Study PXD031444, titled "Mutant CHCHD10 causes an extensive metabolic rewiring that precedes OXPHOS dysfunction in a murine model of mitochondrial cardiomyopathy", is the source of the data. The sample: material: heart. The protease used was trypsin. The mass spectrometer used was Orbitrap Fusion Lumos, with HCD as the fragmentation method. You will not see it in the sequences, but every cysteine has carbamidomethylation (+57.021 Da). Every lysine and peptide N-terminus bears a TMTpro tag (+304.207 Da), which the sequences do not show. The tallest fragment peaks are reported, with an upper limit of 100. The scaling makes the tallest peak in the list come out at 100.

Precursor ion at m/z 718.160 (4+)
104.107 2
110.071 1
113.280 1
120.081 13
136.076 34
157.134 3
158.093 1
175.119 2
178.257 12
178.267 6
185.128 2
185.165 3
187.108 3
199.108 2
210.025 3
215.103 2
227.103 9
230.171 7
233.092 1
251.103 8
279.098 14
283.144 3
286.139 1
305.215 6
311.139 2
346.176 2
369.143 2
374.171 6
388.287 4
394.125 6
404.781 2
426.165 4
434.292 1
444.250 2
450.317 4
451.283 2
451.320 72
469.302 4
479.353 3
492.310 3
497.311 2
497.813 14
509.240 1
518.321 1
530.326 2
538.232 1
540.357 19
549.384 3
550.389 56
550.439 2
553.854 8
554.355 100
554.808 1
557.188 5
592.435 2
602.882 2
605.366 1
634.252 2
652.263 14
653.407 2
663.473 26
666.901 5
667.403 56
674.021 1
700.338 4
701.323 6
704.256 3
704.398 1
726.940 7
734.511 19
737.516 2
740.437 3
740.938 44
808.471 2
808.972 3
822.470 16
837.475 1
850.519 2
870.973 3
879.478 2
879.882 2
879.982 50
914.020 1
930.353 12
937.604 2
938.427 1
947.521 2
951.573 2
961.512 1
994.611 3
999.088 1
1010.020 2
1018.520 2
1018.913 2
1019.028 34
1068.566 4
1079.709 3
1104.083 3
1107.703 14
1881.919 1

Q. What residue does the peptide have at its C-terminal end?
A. That is lysine (K).

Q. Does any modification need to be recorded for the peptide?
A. None to report.

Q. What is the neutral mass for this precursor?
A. 2868.611 Da, where the mass equals 4 times (m/z − 1.00728).

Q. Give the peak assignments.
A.
451.32: y1
550.39: y2
663.47: y3
734.51: y4
737.52: b1
404.78: b2^2
937.60: b3
469.30: b3^2
994.61: b4
497.81: b4^2
1107.70: b5
554.36: b5^2
602.88: b6^2
667.40: b7^2
740.94: b8^2
822.47: b9^2
879.98: b10^2
961.51: b11^2
1019.03: b12^2
1068.57: b13^2
1104.08: b14^2
434.29: y1-NH3
870.97: b10-H2O^2
1010.02: b12-H2O^2
1079.71: a5
157.13: int(AL-CO)
185.13: int(AL)
187.11: int(DV-CO)
199.11: int(PE-CO)
215.10: int(DV)
227.10: int(PE)
251.10: int(YD-CO)
279.10: int(YD)
283.14: int(FY-CO)
286.14: int(DVA)
311.14: int(FY)
374.17: int(PEF)
394.13: int(DYD)
426.17: int(FYD)
557.19: int(YDYD)
652.26: int(PEFYD)
120.08: Imm-F
136.08: Imm-Y
305.22: intact tag

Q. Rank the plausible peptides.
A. KAEGIPEFYDYDVALVK
Confidence in the match: very strong, 99%

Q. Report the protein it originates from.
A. Complement factor B (Cfb, P04186), residues 562 to 578 (other genes whose proteins hold it: 1).

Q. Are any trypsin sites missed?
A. The sequence shows 1: after K1.

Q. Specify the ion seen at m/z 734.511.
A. mz=734.511; ion=y4; description=the last 4 residues (ALVK), charge 1+

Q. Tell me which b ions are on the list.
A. b1, b2, b3, b4, b5, b6, b7, b8, b9, b10, b11, b12, b13 and b14.